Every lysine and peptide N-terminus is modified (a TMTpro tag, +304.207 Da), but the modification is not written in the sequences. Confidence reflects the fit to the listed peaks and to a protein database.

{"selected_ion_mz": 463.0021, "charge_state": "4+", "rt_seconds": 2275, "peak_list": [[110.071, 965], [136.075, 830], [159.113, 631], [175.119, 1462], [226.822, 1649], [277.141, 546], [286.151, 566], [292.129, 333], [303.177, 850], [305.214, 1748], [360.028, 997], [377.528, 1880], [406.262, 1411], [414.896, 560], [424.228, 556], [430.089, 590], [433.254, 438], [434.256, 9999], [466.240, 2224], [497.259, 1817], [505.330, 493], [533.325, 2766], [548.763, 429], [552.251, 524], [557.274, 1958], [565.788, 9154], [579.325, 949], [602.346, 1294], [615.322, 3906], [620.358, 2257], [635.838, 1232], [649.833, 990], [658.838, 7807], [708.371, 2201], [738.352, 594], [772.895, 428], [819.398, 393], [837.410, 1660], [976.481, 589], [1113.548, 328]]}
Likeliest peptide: EVSVHREEIYQR (near certain)
Monoisotopic mass: 1847.9815 Da; Share of listed intensity explained: 90%; Bonds covered: 11 of 11; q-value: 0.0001; Residues whose order the peaks leave open: none
Assignments: b1 434.256, y8(2+) 565.788, y10(2+) 658.838, y9(2+) 615.322, b2 533.325, b3 620.358, y3 466.240, y5 708.371, y8-17(2+) 557.274, y8(3+) 377.528, y7(2+) 497.259, tag ion 305.214, y6 837.410, y1 175.119, a1 406.262, b3-18 602.346, b8(2+) 635.838, y10-18(2+) 649.833, imm H 110.071, y4 579.325, y2 303.177, imm Y 136.075, y7-17 976.481, y2-17 286.151, b8(3+) 424.228, internal-HREE 552.251, a2 505.330, y6-18 819.398, internal-YQ 292.129, y8-17 1113.548

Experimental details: For digestion, trypsin was used. Spectrometer: Orbitrap Fusion Lumos.